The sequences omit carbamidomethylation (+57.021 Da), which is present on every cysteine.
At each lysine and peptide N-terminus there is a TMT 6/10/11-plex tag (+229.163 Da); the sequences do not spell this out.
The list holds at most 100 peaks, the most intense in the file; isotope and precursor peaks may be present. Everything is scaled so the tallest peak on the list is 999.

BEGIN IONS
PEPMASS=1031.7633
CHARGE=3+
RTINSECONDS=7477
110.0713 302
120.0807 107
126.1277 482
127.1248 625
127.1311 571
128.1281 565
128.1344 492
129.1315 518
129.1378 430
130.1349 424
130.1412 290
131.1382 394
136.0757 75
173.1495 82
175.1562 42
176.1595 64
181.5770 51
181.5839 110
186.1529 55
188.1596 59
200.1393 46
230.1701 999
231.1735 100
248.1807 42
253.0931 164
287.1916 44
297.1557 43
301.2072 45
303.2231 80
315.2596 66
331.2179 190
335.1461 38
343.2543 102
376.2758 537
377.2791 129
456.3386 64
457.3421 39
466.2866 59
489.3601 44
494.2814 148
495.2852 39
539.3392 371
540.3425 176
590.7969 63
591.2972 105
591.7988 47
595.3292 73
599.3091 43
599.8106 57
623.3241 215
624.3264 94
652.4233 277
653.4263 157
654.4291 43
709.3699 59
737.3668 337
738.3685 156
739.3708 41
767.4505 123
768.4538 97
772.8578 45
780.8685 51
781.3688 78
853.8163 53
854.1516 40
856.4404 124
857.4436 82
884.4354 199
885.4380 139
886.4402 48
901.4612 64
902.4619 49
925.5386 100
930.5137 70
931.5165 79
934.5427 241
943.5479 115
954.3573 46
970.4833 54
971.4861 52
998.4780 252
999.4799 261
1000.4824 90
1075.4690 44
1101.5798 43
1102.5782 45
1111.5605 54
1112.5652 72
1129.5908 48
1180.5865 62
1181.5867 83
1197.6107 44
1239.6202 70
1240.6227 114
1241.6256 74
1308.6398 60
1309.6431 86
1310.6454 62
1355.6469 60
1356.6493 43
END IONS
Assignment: TYENFNIS(+79.97)QHDS(+79.97)S(+79.97)GNYDIYK
Assignment confidence: 0.98
Formula: C121[13C]8H190N29[15N]2O51P3
Calculated monoisotopic mass: 3092.2649 Da
Cleavages seen: 13 of 19
Protein match: Uncharacterized protein (PF3D7_1457900, Q8IKQ1)
Location: 842-861
Protein's organism: Plasmodium falciparum
Observed mass: 3092.268 Da
Stretches of unproven order: S8-S13, G14-N15
Fragment annotation: 376.2758 -> y1+ +K, 539.3392 -> y2+ +Y, 652.4233 -> y3+ +I, 767.4505 -> y4+ +D, 930.5137 -> y5+ +Y, 1101.5798 -> y7+ +GN, 331.2179 -> b1+ +T, 494.2814 -> b2+ +Y, 623.3241 -> b3+ +E, 737.3668 -> b4+ +N, 884.4354 -> b5+ +F, 998.4780 -> b6+ +N, 1111.5605 -> b7+ +I, 1180.5865 -> b8-H3PO4+, 1308.6398 -> b9-H3PO4+, 780.8685 -> b11-H3PO4++, 303.2231 -> a1+, 466.2866 -> a2+, 595.3292 -> a3+, 709.3699 -> a4+, 856.4404 -> a5+, 970.4833 -> a6+, 253.0931 -> int HD, 110.0713 -> imm(H), 120.0807 -> imm(F), 136.0757 -> imm(Y), 230.1701 -> cleaved tag, 126.1277 -> reporter ion, 127.1248 -> reporter ion, 127.1311 -> reporter ion, 128.1281 -> reporter ion, 128.1344 -> reporter ion, 129.1315 -> reporter ion, 129.1378 -> reporter ion, 130.1349 -> reporter ion, 130.1412 -> reporter ion, 131.1382 -> reporter ion, 231.1735 -> cleaved tag iso1, 377.2791 -> y1+ iso1, 495.2852 -> b2+ iso1, 540.3425 -> y2+ iso1, 624.3264 -> b3+ iso1, 653.4263 -> y3+ iso1, 654.4291 -> y3+ iso2, 738.3685 -> b4+ iso1, 739.3708 -> b4+ iso2, 768.4538 -> y4+ iso1, 781.3688 -> b11-H3PO4++ iso1, 857.4436 -> a5+ iso1, 885.4380 -> b5+ iso1, 886.4402 -> b5+ iso2, 931.5165 -> y5+ iso1, 971.4861 -> a6+ iso1, 999.4799 -> b6+ iso1, 1000.4824 -> b6+ iso2, 1102.5782 -> y7+ iso1, 1112.5652 -> b7+ iso1, 1181.5867 -> b8-H3PO4+ iso1, 1309.6431 -> b9-H3PO4+ iso1, 1310.6454 -> b9-H3PO4+ iso2

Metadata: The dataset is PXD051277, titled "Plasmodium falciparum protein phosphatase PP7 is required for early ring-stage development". The analysed material came from Plasmodium falciparum 3D7. Conditions of this sample: strain: 3D7 DiCre PP7-HA:loxP; material: schizonts (saponin-lysed parasite pellet); medium: RPMI 1640 with Albumax II in human erythrocytes; extract: SMOAC phosphopeptide enrichment, basic reversed-phase fractionation; tmt channels: vehicle (DMSO) vs rapamycin-induced PP7 disruption, 5 each; fraction: fraction 4. Peptides were generated by digestion with trypsin. The measurements used Orbitrap Eclipse as the mass spectrometer and HCD for fragmentation.